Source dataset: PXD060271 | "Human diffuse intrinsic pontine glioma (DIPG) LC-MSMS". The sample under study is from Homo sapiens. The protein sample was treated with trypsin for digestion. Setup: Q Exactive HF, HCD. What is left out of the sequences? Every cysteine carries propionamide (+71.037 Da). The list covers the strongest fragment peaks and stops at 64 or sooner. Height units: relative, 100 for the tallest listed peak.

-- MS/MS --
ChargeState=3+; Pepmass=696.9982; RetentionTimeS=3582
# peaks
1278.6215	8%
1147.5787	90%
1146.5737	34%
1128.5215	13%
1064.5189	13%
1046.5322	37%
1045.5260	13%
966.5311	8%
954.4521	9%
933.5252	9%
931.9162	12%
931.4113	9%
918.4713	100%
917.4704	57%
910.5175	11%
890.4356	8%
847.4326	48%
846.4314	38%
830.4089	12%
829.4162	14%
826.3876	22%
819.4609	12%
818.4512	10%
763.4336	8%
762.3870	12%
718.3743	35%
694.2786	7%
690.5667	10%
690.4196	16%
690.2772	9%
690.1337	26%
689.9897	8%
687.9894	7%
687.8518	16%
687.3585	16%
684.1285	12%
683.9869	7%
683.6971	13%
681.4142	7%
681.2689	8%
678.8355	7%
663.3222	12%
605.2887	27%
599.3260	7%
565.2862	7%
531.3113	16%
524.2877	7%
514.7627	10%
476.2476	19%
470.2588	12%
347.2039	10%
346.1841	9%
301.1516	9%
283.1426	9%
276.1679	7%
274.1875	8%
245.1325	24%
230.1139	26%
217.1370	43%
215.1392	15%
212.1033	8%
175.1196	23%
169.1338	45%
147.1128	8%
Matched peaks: {"175.1196": "y1", "215.1392": "a2", "274.1875": "y2", "599.3260": "y6-64", "605.2887": "y11-18(2+)", "663.3222": "y6", "762.3870": "y7-64", "826.3876": "y7", "954.4521": "y8", "1064.5189": "y10-64", "1128.5215": "y10"}
Best hit: LEGM[Oxidation]LSQSVSSQYNM[Oxidation]AGVR
Conf.: very likely, 90%
PTMs: oxidation on M4 and oxidation on M15
Chemical formula: C85H141N25O32S2
Matched intensity: 14%
Backbone bonds with an ion: 6 of 18
Protein: Methylosome subunit pICln (CLNS1A, P54105)
Location: 188-206
Species: Homo sapiens
Precursor neutral mass: 2087.973 Da